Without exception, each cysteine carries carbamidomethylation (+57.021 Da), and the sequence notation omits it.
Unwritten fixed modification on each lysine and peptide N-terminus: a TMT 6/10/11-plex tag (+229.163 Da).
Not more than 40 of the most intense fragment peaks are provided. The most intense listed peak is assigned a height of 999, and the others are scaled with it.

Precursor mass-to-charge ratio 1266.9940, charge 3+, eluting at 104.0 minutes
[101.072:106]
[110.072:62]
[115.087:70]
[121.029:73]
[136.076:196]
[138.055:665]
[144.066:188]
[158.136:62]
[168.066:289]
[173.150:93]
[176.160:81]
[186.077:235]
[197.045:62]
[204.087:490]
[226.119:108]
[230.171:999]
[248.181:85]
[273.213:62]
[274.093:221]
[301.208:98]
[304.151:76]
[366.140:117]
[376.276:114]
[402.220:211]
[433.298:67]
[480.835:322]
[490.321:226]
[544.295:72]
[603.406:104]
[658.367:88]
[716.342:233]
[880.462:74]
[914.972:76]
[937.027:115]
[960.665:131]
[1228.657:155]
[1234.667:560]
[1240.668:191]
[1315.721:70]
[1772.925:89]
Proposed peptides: {"GDAAGDKLELSEDS[Phospho]PNSEQELDKIGGK": "probable, 85%"}
Elemental formula: C147[13C]16H269N36[15N]4O60P; Precursor mass error: +5.7 ppm; Matched intensity: 41%; Order taken from the database: G1-D2, G5-D6, K7-E9, L10-D13, P15-D22
Interpreted peaks:
ion	m/z
intact tag	230.17
y5++	480.84
b6	716.34
y3	490.32
b2	402.22
y5	960.67
y13++	937.03
y1	376.28
imm. Q	101.07
y4	603.41
b9++	658.37
b14-H3PO4++	914.97
b13++	880.46
b4	544.30
b9	1315.72
y2	433.30

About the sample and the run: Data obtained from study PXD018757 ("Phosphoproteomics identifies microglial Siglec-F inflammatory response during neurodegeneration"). The sample was taken from Mus musculus. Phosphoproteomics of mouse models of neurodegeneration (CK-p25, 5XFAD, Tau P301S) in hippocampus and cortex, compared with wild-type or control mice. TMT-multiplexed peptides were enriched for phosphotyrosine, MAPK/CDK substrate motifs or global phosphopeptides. Conditions of this sample: method: TMT labelled, phosphopeptide enrichment, LC-MS/MS. Digested with trypsin. Fragmentation was carried out by HCD.